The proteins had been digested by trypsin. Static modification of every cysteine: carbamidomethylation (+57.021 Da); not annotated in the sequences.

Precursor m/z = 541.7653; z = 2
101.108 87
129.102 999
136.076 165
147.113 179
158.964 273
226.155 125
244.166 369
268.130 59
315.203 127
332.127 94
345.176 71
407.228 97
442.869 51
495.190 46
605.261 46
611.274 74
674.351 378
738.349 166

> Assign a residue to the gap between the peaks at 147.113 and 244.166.
Peak-to-peak difference 97.053; matches proline (P), residue mass 97.053.

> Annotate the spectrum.
ion	m/z
y1-H2O	129.102
y6-CH4SO	674.351
y2	244.166
y1	147.113
y6	738.349
immonium Y	136.076
y2-H2O	226.155
y3	407.228
PSM[Oxidation] internal	332.127
a1	101.108
b3	345.176
PSM[Oxidation]Y internal	495.190

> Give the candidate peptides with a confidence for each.
KTDPSM[Oxidation]YPK
Estimated confidence: 99%